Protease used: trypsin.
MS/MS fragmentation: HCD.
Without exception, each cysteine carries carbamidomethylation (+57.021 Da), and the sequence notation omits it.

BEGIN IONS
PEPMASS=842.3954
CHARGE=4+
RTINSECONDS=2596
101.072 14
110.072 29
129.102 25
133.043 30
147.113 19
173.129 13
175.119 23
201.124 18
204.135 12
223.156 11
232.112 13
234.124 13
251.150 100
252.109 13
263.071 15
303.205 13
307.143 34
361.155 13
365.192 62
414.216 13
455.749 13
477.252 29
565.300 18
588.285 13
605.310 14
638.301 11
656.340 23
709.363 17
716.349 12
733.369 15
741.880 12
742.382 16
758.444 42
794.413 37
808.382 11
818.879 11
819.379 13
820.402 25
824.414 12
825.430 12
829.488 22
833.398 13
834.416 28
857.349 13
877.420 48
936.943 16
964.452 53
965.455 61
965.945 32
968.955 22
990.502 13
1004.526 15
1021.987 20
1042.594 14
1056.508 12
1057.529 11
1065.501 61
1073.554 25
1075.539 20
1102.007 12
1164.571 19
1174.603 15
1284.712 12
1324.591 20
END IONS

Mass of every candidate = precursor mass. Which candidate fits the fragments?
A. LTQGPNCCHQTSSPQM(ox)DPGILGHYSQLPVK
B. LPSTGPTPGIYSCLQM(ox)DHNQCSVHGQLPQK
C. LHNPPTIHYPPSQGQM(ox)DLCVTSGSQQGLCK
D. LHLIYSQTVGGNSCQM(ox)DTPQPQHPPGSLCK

LHNPPTIHYPPSQGQM(ox)DLCVTSGSQQGLCK, listed as C. Match counts for b and y ions: 1 for A, 1 for B, 20 for C and 3 for D.

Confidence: 99%
Ions assigned:
147.113,y1+
307.143,y2+
477.252,y4+
605.310,y5+
733.369,y6+
820.402,y7+
877.420,y8+
964.452,y9+
1065.501,y10+
1164.571,y11+
1324.591,y12+
251.150,b2+
365.192,b3+
455.749,b8++
1073.554,b9+
741.880,b13++
834.416,b15++
965.455,b17++
1021.987,b18++
1102.007,b19++
129.102,y1-H2O+
588.285,y5-NH3+
716.349,y6-NH3+
223.156,a2+
173.129,int VT-CO
201.124,int VT
252.109,int HN
263.071,int M(ox)D
361.155,int CVT
414.216,int IHY
709.363,int PPTIHY
101.072,imm Q
110.072,imm H
133.043,imm C(cam)
742.382,b13++ 13C